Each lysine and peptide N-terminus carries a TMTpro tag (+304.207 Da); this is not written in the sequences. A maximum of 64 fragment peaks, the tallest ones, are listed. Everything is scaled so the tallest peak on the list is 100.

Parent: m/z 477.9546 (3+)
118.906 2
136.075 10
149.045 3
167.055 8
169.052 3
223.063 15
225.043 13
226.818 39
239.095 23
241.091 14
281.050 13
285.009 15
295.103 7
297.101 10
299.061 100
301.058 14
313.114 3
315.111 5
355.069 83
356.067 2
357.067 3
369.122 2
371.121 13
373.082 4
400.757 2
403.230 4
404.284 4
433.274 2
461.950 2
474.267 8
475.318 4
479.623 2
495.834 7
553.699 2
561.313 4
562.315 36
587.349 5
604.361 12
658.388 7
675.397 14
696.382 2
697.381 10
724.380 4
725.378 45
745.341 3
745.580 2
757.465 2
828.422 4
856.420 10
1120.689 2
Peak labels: y_3 +LDR = 403.230, y_4 +A = 474.267, y_5 +L = 587.349, y_6 +A = 658.388, y_7 +V = 757.465, b_1 +V = 404.284, b_2 +A = 475.318, b_3 +E = 604.361, b_4 +A = 675.397
ID: VAEAVALALDR (prob. 90%)
Theoretical neutral mass: 1430.8418 Da
Precursor error: +0.1 ppm
Share of listed intensity explained: 10%
Species: Bdellovibrio bacteriovorus
Measured neutral mass: 1430.842 Da
Order not shown by the fragments: L9-R11

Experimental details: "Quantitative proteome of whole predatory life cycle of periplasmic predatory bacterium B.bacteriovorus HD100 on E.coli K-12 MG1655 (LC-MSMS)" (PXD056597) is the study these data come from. Organism: Bdellovibrio bacteriovorus HD100. Sample details: strain: HD100 and K-12 MG1655; material: cell pellet; genotype: wild type; medium: Ca/HEPES buffer. The digestion used trypsin. Instrument used: Orbitrap Fusion Lumos.